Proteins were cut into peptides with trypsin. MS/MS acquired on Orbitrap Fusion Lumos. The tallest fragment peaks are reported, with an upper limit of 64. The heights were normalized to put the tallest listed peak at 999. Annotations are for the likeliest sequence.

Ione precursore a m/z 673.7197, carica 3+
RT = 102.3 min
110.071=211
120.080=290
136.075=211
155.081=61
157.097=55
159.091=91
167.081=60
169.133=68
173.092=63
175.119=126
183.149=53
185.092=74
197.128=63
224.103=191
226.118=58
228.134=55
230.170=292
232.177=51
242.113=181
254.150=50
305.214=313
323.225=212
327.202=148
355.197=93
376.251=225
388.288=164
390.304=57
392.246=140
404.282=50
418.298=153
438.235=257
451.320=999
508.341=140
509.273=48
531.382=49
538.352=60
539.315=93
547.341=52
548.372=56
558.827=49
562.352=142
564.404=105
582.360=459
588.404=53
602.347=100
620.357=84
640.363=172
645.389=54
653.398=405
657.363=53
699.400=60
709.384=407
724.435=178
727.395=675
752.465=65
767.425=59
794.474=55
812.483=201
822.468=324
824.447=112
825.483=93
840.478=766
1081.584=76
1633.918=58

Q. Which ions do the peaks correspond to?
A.
| m/z | ion |
|---|---|
| 451.320 | y1 +K[+304.2071] |
| 582.360 | y2 +M |
| 653.398 | y3 +A |
| 327.202 | y3²⁺ |
| 724.435 | y4 +A |
| 825.483 | y5 +T |
| 392.246 | b1 +[+304.2071]-S |
| 539.315 | b2 +F |
| 640.363 | b3 +T |
| 727.395 | b4 +S |
| 840.478 | b5 +I |
| 1081.584 | b8 +PSG |
| 709.384 | b4-H2O |
| 822.468 | b5-H2O |
| 699.400 | a4 |
| 812.483 | a5 |
| 155.081 | internal-TA-H2O |
| 157.097 | internal-PS-CO |
| 167.081 | internal-PS-H2O |
| 173.092 | internal-TA |
| 185.092 | internal-PS |
| 224.103 | internal-PSG-H2O |
| 242.113 | internal-PSG |
| 355.197 | internal-IPSG |
| 120.080 | imm(F) |
| 305.214 | tag ion |

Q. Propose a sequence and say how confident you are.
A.
* [+304.2071]-SFTSIPSGLTAAMK[+304.2071] (0.99)

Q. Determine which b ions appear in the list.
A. b1, b2, b3, b4, b5 and b8.

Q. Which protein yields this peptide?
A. Toll-like receptor 2 (Tlr2, Q9QUN7), residues 42 to 55.